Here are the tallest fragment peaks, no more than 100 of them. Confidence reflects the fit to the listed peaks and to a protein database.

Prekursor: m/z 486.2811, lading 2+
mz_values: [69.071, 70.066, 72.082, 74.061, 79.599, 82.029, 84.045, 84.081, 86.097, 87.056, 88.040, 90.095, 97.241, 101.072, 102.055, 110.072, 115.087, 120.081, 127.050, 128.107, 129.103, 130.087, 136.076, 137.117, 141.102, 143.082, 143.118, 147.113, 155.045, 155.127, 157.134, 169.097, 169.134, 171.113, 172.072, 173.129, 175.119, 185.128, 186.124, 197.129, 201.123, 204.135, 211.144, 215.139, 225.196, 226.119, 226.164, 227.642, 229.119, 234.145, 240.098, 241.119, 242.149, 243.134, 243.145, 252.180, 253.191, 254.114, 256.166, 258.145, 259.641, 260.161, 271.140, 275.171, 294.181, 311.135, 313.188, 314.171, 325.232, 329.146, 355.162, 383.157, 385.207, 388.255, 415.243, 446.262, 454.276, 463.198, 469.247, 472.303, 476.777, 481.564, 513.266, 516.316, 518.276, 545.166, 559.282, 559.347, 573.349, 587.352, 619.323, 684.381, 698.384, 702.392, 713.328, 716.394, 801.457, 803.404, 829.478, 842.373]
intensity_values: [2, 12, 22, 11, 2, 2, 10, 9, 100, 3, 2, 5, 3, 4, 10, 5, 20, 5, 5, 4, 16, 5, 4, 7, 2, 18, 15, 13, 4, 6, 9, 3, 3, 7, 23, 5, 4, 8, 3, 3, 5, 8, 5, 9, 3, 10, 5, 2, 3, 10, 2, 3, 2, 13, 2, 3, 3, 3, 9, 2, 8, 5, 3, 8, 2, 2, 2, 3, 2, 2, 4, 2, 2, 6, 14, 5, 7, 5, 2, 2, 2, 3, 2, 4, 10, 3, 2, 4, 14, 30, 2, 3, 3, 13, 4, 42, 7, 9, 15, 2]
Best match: AAIEAQLAGK
ID confidence: very high
Not ruled out: none
Formula: C42H74N12O14
Backbone bonds with an ion: 8 of 9
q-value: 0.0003
Source protein: RNA-binding protein NOB1 (Dmel\CG2972, Q9W2Y4)
Species: Drosophila melanogaster
Precursor neutral mass: 970.548 Da
Stretches of unproven order: none
Explained peaks:
147.113 y1 +K
204.135 y2 +G
275.171 y3 +A
388.255 y4 +L
516.316 y5 +Q
587.352 y6 +A
294.181 y6^2+
716.394 y7 +E
829.478 y8 +I
415.243 y8^2+
143.082 b2 +AA
256.166 b3 +I
385.207 b4 +E
129.103 y1-H2O
130.087 y1-NH3
186.124 y2-H2O
258.145 y3-NH3
698.384 y7-H2O
115.087 a2
242.149 internal LAG
311.135 internal EAQ-H2O
313.188 internal AQL
314.171 internal AIE
329.146 internal EAQ
84.045 immonium E-H2O
84.081 immonium K-NH3
86.097 immonium L/I
101.072 immonium Q
102.055 immonium E

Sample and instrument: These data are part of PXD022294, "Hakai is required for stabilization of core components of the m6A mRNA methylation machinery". The biological source of the sample is Drosophila melanogaster. Conditions of this sample: strain: S2R+; material: cells; silac mix: Hakai knockdown (heavy) vs lacZ control knockdown (light), forward. The protein sample was treated with trypsin for digestion. Instrument used: Q Exactive Plus. Fragmentation used: HCD.